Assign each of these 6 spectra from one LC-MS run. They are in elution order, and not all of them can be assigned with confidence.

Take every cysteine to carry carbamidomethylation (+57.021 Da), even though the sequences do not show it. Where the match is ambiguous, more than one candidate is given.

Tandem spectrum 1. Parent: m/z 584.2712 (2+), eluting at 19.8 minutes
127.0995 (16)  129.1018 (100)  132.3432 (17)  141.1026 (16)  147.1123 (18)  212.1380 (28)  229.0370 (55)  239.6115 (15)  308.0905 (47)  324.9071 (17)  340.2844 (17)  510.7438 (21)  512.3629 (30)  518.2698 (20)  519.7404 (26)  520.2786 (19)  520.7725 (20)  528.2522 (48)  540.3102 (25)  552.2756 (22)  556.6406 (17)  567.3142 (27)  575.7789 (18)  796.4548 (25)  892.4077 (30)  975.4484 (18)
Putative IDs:
#1 KM[Oxidation]LEKDVCE 90%
Fragment matches: 212.1380 = b2-64 | 308.0905 = y2 | 510.7438 = b8^2 | 518.2698 = b4 | 552.2756 = p-64^2 | 796.4548 = b7-64 | 892.4077 = y7 | 975.4484 = y8-64

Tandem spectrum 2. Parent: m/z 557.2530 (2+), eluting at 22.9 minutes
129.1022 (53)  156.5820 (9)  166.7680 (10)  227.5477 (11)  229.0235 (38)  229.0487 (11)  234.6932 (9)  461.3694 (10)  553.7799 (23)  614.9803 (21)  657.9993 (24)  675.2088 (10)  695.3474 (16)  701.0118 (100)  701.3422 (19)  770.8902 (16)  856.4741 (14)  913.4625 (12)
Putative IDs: unassigned

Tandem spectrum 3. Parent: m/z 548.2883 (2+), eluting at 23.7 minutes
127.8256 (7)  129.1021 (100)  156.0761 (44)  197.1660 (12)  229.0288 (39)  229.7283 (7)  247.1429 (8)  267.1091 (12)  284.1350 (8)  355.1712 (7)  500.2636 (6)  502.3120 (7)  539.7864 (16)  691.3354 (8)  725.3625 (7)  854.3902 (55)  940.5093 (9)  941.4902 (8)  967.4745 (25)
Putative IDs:
#1 KLEEQIAQH 90%
Fragment matches: 156.0761 = y1 | 267.1091 = y2-17 | 284.1350 = y2 | 355.1712 = y3 | 500.2636 = b4 | 539.7864 = p-17^2 | 725.3625 = y6 | 854.3902 = y7 | 940.5093 = b8 | 967.4745 = y8

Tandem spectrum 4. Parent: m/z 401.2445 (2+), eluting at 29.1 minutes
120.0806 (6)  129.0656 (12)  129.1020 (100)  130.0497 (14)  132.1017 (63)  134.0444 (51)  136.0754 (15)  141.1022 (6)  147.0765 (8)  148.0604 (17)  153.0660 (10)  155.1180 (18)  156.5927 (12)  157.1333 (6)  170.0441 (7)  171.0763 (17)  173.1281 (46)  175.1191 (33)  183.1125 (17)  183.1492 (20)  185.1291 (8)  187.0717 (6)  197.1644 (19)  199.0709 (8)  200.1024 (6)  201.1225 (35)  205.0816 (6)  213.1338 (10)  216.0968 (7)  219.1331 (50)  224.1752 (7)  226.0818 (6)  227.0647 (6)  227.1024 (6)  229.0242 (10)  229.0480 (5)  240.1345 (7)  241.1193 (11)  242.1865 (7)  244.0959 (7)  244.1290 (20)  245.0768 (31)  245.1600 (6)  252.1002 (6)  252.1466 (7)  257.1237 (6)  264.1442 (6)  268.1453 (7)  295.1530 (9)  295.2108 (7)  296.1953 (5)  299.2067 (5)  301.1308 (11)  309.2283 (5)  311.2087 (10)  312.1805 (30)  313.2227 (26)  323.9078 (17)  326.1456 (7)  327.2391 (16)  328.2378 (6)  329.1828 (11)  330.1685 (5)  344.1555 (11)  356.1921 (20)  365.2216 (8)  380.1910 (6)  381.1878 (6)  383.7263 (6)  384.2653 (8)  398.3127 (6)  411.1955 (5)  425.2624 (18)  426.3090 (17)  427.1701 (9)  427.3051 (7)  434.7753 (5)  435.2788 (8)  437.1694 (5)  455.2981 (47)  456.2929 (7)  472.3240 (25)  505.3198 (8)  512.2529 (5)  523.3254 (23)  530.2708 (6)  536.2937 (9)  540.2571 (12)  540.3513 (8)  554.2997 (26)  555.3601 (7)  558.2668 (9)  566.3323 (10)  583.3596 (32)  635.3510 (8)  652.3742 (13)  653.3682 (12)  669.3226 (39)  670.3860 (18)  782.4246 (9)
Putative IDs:
#1 KVVGAQSL 85%
Fragment matches: 132.1017 = y1 | 201.1225 = y2-18 | 219.1331 = y2 | 257.1237 = internal-GAQ | 309.2283 = b3-18 | 327.2391 = b3 | 329.1828 = y3-18 | 330.1685 = y3-17 | 344.1555 = internal-GAQS | 356.1921 = internal-VGAQ | 384.2653 = b4 | 427.3051 = a5 | 455.2981 = b5 | 555.3601 = a6 | 566.3323 = b6-17 | 583.3596 = b6 | 652.3742 = b7-18 | 653.3682 = b7-17 | 670.3860 = b7

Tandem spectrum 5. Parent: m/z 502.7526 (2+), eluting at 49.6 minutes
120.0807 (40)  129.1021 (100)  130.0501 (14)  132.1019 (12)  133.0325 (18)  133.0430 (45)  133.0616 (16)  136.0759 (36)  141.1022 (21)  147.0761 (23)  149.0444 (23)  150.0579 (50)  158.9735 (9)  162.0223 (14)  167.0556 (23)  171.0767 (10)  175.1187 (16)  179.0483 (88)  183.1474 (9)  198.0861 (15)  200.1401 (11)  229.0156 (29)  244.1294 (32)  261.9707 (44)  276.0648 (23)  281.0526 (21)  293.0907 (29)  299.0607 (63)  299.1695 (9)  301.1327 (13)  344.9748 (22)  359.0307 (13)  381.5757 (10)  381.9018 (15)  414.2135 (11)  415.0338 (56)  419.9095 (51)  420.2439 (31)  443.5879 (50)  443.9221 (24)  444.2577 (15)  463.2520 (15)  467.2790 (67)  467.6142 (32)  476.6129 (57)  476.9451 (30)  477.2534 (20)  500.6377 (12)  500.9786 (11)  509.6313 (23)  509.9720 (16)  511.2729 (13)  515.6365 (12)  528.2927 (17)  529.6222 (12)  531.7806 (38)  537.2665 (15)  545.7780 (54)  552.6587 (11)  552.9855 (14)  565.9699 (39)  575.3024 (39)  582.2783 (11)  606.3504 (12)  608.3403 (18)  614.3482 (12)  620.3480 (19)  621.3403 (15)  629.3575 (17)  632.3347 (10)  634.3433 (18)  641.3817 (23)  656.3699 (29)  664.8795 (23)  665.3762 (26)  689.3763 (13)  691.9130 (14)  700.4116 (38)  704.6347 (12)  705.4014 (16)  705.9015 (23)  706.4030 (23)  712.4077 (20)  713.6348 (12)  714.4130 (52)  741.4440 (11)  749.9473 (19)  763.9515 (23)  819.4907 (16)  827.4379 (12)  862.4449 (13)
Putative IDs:
#1 KVWNLANC 70%
Fragment matches: 133.0430 = immonium C(cam) | 179.0483 = y1 | 276.0648 = y2-17 | 293.0907 = y2 | 528.2927 = b4 | 641.3817 = b5 | 712.4077 = b6

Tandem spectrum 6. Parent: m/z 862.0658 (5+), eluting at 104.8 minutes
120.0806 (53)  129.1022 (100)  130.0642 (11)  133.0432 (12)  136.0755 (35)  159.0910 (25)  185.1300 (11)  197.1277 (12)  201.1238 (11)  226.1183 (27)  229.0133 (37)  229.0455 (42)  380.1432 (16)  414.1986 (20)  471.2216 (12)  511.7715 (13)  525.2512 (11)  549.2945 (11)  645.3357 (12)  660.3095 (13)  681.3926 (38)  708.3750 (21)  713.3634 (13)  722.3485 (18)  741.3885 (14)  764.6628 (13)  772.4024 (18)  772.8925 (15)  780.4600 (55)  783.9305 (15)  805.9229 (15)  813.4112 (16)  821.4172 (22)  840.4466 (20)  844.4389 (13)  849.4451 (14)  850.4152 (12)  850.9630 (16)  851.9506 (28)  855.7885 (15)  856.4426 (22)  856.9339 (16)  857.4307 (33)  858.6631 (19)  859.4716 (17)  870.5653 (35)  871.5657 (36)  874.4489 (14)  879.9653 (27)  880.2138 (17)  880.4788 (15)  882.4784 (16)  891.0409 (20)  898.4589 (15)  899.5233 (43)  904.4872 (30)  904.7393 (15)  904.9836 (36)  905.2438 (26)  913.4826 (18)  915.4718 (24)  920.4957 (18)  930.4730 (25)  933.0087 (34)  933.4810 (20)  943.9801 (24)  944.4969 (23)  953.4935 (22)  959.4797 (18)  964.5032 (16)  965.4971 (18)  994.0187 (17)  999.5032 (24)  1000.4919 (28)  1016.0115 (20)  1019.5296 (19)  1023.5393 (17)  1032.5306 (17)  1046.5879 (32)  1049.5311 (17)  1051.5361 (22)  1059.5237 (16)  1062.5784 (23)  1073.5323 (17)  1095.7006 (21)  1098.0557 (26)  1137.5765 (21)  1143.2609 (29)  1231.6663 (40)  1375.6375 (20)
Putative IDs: no peptide assigned

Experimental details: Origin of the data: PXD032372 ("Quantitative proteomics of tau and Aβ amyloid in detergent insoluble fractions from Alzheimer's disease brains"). The material is from Homo sapiens. Conditions of this sample: material: frontal cortex; clinical group: Alzheimer's disease. Digestion was done with Lys-N. Note that the data were acquired on Orbitrap Eclipse with HCD fragmentation.